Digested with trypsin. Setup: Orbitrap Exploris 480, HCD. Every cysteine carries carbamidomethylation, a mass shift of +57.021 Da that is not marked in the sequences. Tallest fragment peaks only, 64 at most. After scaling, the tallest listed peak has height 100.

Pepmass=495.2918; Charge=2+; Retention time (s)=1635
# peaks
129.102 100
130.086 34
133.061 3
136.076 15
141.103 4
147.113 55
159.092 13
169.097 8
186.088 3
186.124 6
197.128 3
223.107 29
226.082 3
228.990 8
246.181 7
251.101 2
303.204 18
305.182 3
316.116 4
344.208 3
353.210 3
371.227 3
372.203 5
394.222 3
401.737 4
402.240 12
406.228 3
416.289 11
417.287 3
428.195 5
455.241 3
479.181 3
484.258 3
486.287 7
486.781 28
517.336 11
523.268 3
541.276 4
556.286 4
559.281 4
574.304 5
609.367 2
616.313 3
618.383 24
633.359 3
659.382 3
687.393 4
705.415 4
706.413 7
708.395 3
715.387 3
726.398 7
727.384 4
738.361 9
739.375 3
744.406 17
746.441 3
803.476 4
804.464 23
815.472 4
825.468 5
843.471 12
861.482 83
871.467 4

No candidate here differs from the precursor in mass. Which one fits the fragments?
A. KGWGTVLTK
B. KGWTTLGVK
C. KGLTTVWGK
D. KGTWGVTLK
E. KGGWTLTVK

Option B, KGWTTLGVK. Compare the matched b and y ions: 7 for A, 13 for B, 5 for C, 6 for D and 7 for E.

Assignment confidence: 0.99
Annotated peaks: y_1-H2O = 129.102; y_1-NH3 = 130.086; y_1 = 147.113; W immonium = 159.092; b_2-NH3 = 169.097; b_2 = 186.124; y_2 = 246.181; y_3 = 303.204; a_3 = 344.208; int. TLGV = 371.227; b_3 = 372.203; y_7-NH3++ = 394.222; y_4 = 416.289; b_4-H2O = 455.241; parent-H2O++ = 486.287; parent-NH3++ = 486.781; y_5 = 517.336; b_5-H2O = 556.286; b_5 = 574.304; y_6 = 618.383; b_7-H2O = 726.398; b_7-NH3 = 727.384; b_7 = 744.406; y_7 = 804.464; b_8-H2O = 825.468; b_8 = 843.471; y_8 = 861.482
Likely co-fragmented peptide: ENLNLTGTK (2+, m/z 495.27): y_3 = 305.182; y_4 = 406.228; y_6 = 633.359; y_7 = 746.441